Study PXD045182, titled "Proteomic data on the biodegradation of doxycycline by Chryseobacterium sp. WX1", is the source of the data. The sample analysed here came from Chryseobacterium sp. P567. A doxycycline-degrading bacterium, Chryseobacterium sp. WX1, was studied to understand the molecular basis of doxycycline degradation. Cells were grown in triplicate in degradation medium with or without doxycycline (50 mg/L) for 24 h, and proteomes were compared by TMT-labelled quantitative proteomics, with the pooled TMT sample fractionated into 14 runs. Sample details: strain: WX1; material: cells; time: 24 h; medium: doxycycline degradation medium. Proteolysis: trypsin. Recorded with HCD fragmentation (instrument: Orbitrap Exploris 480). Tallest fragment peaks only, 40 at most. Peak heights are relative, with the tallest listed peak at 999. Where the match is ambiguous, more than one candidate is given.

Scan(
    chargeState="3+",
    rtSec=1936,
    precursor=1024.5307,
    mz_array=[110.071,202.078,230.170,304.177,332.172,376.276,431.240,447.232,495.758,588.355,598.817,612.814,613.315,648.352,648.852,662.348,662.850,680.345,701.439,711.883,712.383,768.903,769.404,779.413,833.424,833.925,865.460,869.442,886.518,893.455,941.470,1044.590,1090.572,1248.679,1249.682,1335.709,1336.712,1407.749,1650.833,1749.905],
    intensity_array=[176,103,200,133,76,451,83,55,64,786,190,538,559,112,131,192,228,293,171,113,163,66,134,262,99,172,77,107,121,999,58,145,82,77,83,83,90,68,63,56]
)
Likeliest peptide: (+229.16)-GYTEVNPPHVVNEASGFGTGQLPDK(+229.16)
Estimated confidence: 99%
Lower-ranked matches: none
Elemental formula: C131[13C]8H213N33[15N]2O43; Calculated monoisotopic mass: 3070.5766 Da; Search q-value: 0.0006; Stretches of unproven order: G1-E4, P7-H9, G16-F17, G18-T19, G20-Q21, P23-D24
Interpreted peaks: {"893.455": "b6", "588.355": "y3", "613.315": "b9^2 isotope", "612.814": "b9^2", "376.276": "y1", "680.345": "b4", "779.413": "b5", "662.850": "b10^2 isotope", "230.170": "tag ion", "662.348": "b10^2", "110.071": "immonium H", "833.925": "b13^2 isotope", "701.439": "y4", "712.383": "b11^2 isotope", "1044.590": "y8", "886.518": "y6", "711.883": "b11^2", "833.424": "b13^2", "1336.712": "y11 isotope", "431.240": "int(PPHV)", "1335.709": "y11", "1249.682": "y10 isotope", "1248.679": "y10", "865.460": "a6", "332.172": "int(PPH)", "768.903": "b12^2"}